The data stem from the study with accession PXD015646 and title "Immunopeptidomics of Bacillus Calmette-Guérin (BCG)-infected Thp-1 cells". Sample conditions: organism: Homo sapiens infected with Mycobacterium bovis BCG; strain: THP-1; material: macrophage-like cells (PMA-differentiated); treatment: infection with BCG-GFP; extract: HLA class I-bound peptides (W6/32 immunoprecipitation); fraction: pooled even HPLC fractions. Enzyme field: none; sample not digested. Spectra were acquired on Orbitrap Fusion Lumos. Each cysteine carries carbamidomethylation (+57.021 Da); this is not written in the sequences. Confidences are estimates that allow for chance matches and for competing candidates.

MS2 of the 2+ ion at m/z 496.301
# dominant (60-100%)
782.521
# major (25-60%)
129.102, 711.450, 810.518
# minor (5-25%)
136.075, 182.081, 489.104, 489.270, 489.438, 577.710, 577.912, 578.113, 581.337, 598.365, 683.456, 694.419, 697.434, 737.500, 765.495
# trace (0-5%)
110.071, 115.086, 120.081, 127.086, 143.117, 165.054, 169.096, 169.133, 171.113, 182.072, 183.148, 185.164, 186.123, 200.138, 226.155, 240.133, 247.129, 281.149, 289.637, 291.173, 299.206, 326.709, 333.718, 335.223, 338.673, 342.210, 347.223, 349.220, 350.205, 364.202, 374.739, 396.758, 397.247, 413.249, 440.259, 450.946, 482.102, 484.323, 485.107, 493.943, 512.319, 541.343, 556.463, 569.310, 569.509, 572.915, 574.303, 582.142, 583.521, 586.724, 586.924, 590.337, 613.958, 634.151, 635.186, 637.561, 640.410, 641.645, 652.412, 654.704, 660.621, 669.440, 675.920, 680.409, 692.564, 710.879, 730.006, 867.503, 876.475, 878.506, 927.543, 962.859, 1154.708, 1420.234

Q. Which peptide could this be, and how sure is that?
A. LGKKGNLVY
Estimated confidence: very high, 99%

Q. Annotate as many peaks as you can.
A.
182.081 → y1
281.149 → y2
878.506 → y8
171.113 → b2
299.206 → b3
484.323 → b5
598.365 → b6
711.450 → b7
810.518 → b8
581.337 → b6-NH3
291.173 → b6-NH3^2+
694.419 → b7-NH3
347.223 → b7-H2O^2+
396.758 → b8-H2O^2+
397.247 → b8-NH3^2+
143.117 → a2
683.456 → a7
782.521 → a8
413.249 → int(KGNL)
136.075 → Y immonium